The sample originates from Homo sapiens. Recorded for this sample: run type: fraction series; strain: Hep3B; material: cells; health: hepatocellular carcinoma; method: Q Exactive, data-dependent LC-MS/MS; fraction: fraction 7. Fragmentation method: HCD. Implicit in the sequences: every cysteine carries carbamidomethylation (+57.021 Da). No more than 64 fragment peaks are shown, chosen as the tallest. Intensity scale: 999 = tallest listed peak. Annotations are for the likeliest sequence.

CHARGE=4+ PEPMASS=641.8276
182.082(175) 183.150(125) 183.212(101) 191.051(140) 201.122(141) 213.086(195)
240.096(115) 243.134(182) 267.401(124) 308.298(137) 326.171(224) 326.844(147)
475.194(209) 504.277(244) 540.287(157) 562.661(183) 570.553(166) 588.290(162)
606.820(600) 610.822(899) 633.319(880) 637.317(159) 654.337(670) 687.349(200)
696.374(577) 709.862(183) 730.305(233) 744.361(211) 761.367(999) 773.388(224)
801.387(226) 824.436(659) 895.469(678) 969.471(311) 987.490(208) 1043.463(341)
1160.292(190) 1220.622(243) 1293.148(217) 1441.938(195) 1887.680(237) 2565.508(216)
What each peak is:
- y4, 540.287
- y6, 696.374
- y7, 824.436
- y8, 895.469
- y11, 1220.622
- y11^2, 610.822
- y12^2, 654.337
- b4, 475.194
- b6, 687.349
- y13-NH3^2, 709.862
- y14-H2O^2, 773.388
- precursor-NH3^4, 637.317
- int PD, 213.086
- int LE, 243.134
- int PDI, 326.171
Possible sequences:
1) TCNVLVALEQQSPDIAQGVHLDR with an M+1 precursor (probable)
Formula: C108H179N33O37S
Matched intensity: 44%
From protein: S-adenosylmethionine synthase isoform type-2 (MAT2A, P31153)
Location: 103-125
Measured neutral mass: 2563.281 Da (M+1 peak)